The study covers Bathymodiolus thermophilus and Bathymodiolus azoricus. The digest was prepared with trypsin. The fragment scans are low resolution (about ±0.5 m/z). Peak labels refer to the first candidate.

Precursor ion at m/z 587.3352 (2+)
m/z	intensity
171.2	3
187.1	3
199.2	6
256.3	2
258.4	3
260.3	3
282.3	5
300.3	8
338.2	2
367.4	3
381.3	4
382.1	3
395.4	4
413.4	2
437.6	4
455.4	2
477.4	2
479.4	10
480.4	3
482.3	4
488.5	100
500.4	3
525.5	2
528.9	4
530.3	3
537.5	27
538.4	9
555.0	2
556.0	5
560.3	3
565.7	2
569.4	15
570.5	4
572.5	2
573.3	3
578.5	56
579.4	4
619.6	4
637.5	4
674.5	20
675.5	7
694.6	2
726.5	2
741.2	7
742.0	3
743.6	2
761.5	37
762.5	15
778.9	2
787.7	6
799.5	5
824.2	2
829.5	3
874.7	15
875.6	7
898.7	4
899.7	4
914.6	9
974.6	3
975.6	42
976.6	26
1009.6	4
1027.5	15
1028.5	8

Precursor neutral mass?
It is 1172.656 Da, since (m/z − 1.00728) × 2 gives that value.

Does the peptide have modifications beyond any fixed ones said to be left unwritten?
No, none to report.

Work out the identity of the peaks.
mz,ion
171.2,a2
199.2,b2
260.3,y2
282.3,b3-H2O
300.3,b3
381.3,y7^2
395.4,b4-H2O
413.4,b4
479.4,y9-H2O^2
482.3,b5-H2O
488.5,y9^2
500.4,b5
537.5,y5
538.4,y5 isotope
578.5,precursor-H2O^2
637.5,b6
674.5,y6
675.5,y6 isotope
694.6,b7
743.6,y7-H2O
761.5,y7
762.5,y7 isotope
874.7,y8
875.6,y8 isotope
914.6,b9
975.6,y9
976.6,y9 isotope
1009.6,b10-H2O
1027.5,b10
1028.5,b10 isotope

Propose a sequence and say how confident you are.
VVTLSHGGYIK 0.99

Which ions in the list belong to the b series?
b2, b3, b4, b5, b6, b7, b9 and b10.

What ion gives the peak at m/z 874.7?
That's y8 at m/z 874.7, in other words the last 8 residues (LSHGGYIK), charge 1+.